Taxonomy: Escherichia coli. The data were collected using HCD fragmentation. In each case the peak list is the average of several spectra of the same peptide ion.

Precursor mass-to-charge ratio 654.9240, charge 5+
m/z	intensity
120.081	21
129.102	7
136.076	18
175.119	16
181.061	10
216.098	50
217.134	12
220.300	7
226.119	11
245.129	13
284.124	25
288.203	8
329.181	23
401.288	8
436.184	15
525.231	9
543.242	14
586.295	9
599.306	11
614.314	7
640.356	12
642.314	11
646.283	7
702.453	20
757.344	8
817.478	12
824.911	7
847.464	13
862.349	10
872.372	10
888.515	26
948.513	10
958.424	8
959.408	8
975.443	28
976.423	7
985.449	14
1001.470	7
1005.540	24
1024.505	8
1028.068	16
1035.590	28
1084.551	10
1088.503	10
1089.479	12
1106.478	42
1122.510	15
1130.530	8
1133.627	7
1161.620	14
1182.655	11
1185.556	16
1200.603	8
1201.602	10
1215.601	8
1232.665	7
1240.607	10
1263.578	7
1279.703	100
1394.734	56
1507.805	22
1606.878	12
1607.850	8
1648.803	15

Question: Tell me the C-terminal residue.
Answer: That is arginine (R).

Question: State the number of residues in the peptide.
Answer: 30 residues in total.

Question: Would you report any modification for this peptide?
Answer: Yes. Present: oxidation on M7 and oxidation on M10.

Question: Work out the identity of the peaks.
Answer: 120.08 (immonium F) | 175.12 (y1) | 217.13 (int. PF-CO) | 245.13 (int. PF) | 284.12 (int. PDA) | 288.20 (y2) | 401.29 (y3) | 543.24 (int. PDASTA) | 640.36 (y11++) | 702.45 (y6) | 817.48 (y7) | 862.35 (b8) | 888.52 (y8) | 958.42 (b9-NH3) | 975.44 (b9) | 1035.59 (y9) | 1182.66 (y10) | 1279.70 (y11) | 1394.73 (y12) | 1507.81 (y13) | 1606.88 (y14)

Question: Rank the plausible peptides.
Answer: GINESDM[Oxidation]VLM[Oxidation]PDASTAVIDPFFADSTLIIR (95%)

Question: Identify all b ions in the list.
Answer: b8 and b9.

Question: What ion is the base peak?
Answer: Peak at m/z 1279.703, assigned y11: the last 11 residues (PFFADSTLIIR), charge 1+.

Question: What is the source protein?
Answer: Glutamine synthetase (glnA, P0A9C5), residues 60 to 89.

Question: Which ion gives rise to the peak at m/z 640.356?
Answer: At m/z 640.356: y11++, corresponding to the last 11 residues (PFFADSTLIIR), charge 2+.